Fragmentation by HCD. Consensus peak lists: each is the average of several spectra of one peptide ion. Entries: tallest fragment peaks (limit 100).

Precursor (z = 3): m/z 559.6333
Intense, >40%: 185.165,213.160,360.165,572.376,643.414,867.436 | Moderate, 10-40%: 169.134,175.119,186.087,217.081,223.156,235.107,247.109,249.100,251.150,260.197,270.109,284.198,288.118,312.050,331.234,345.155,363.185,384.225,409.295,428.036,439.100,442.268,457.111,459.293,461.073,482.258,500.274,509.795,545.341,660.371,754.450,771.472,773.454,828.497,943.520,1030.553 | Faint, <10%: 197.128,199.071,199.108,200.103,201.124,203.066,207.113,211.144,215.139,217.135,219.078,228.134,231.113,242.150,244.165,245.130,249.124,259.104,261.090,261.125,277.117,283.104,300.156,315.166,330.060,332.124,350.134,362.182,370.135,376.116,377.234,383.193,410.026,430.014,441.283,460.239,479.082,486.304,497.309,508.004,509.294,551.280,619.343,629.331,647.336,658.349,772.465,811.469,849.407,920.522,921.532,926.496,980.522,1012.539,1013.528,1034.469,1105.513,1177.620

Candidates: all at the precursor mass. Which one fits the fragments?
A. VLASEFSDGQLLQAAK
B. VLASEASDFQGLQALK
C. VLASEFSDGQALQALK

C = VLASEFSDGQALQALK.

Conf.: confident
Peaks accounted for: {"185.165": "a2", "186.087": "internal-GQ", "199.071": "internal-SE-18", "200.103": "internal-QA", "203.066": "internal-SD", "207.113": "internal-FS-28", "213.160": "b2", "217.081": "internal-SE", "235.107": "internal-FS", "242.150": "internal-LQ", "249.124": "internal-EF-28", "259.104": "internal-EF-18", "260.197": "y2", "270.109": "internal-ASE-18", "277.117": "internal-EF", "284.198": "b3", "288.118": "internal-ASE", "331.234": "y3", "332.124": "internal-FSD-18", "350.134": "internal-FSD", "384.225": "internal-ALQA", "441.283": "y4-18", "442.268": "y4-17", "459.293": "y4", "482.258": "b5-18", "500.274": "b5", "572.376": "y5", "619.343": "a6", "629.331": "b6-18", "643.414": "y6", "647.336": "b6", "754.450": "y7-17", "771.472": "y7", "772.465": "y7 isotope", "811.469": "y8-17", "828.497": "y8", "849.407": "b8", "926.496": "y9-17", "943.520": "y9", "1012.539": "y10-18", "1013.528": "y10-17", "1030.553": "y10", "1034.469": "b10", "1105.513": "b11", "1177.620": "y11"}